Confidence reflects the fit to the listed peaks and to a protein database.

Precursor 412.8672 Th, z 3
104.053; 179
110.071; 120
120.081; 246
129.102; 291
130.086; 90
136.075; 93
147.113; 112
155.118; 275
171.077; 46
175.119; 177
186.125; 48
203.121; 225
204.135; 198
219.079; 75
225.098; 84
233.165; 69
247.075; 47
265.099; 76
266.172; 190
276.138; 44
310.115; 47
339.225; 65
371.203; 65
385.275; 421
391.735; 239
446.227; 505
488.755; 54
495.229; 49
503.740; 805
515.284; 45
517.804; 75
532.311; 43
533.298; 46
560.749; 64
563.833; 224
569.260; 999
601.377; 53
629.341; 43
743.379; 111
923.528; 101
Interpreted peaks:
y1 +R	175.119
y4^2+ +RSL	266.172
y7^2+ +MND	446.227
y8^2+ +D	503.740
y9^2+ +M	569.260
y5-NH3	629.341
y6-NH3	743.379
y8-NH3^2+	495.229
y9-NH3^2+	560.749
a2	203.121
internal-MD-CO	219.079
internal-MD	247.075
immonium M	104.053
Sequence: VMDMNDRSLR
How sure: 99%
Modifications: none | Calculated mass: 1235.5751 Da | Share of listed intensity explained: 51% | Backbone bonds with an ion: 5 of 9 | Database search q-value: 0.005 | Species: Akkermansia muciniphila | Measured neutral mass: 1235.580 Da | Residues whose order the peaks leave open: M4-D6, R7-L9

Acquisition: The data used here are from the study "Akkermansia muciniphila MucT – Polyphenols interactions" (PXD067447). The sample analysed here came from Akkermansia muciniphila ATCC BAA-835. The enzyme used for digestion was trypsin. Fragmentation by HCD; spectra measured on Orbitrap Exploris 480.